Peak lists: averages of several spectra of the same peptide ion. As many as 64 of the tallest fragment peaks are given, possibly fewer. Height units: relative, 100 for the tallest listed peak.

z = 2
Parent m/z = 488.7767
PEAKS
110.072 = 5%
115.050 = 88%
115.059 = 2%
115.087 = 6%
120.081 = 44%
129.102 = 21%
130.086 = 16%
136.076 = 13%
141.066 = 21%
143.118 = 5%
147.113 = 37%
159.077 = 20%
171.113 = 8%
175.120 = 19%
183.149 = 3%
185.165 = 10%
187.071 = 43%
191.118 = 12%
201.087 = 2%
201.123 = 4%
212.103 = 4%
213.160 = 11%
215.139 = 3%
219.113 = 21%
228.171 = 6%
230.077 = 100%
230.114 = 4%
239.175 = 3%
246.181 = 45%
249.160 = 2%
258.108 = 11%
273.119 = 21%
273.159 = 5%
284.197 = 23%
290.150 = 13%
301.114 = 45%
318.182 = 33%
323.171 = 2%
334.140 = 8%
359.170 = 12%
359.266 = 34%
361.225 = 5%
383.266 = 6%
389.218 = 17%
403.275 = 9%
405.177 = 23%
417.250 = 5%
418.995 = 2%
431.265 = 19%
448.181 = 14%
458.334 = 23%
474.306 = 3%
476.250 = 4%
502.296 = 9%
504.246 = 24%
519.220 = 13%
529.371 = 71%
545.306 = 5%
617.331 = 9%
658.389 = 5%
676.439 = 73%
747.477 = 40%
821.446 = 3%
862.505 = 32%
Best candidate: [+43.0058]-ADAFAVIVK - confident
Modified residues: carbamylation on the N-terminus
Molecular formula: C45H73N11O13
Theoretical neutral mass: 975.5389 Da
Residues whose order the peaks leave open: none
Assignments: 147.113 = y1 +K | 246.181 = y2 +V | 359.266 = y3 +I | 458.334 = y4 +V | 529.371 = y5 +A | 676.439 = y6 +F | 747.477 = y7 +A | 862.505 = y8 +D | 115.050 = b1 +[+43.0058]-A | 230.077 = b2 +D | 301.114 = b3 +A | 448.181 = b4 +F | 519.220 = b5 +A | 129.102 = y1-H2O | 130.086 = y1-NH3 | 228.171 = y2-H2O | 273.119 = a3 | 143.118 = internal AV-CO | 159.077 = internal DA-CO | 171.113 = internal AV | 185.165 = internal VI-CO | 187.071 = internal DA | 191.118 = internal AF-CO | 213.160 = internal VI | 219.113 = internal AF | 284.197 = internal AVI | 290.150 = internal AFA | 318.182 = internal FAV | 334.140 = internal DAF | 383.266 = internal AVIV | 389.218 = internal AFAV | 405.177 = internal DAFA | 431.265 = internal FAVI | 120.081 = immonium F

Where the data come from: Sample origin: Escherichia coli. The data were collected using HCD fragmentation.